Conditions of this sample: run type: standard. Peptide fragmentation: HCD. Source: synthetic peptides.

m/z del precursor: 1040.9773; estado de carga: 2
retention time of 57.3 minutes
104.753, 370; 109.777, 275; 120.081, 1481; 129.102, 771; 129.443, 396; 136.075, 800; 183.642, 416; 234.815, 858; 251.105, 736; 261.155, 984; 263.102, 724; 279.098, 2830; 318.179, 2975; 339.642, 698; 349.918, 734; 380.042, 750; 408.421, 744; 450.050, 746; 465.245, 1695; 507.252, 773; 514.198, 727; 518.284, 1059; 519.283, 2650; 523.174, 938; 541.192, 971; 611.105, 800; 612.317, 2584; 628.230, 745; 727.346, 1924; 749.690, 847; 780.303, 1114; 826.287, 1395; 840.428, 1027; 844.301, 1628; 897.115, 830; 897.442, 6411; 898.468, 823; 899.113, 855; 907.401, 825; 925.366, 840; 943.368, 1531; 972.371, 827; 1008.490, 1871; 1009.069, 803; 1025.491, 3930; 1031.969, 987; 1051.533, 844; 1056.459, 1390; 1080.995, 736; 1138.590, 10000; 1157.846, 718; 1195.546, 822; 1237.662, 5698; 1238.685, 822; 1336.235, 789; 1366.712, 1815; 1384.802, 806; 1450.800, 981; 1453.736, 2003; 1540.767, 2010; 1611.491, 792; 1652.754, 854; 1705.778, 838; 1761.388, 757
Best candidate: YDFDSSEVLQGLDFFGNK (confidence 99%)
PTMs: none
Intensity explained: 69%
Precursor neutral mass: 2079.940 Da
Interpreted peaks:
F immonium: 120.081
y1-H2O: 129.102
Y immonium: 136.075
a2: 251.105
y2: 261.155
internal DF: 263.102
b2: 279.098
y3: 318.179
y4: 465.245
b4-H2O: 523.174
b4: 541.192
y5: 612.317
b5: 628.230
y6: 727.346
b7-H2O: 826.287
y7: 840.428
b7: 844.301
y8: 897.442
b8-H2O: 925.366
b8: 943.368
y9-NH3: 1008.490
y9: 1025.491
p-H2O²⁺: 1031.969
b9: 1056.459
y10: 1138.590
y11: 1237.662
y12: 1366.712
y13: 1453.736
y14: 1540.767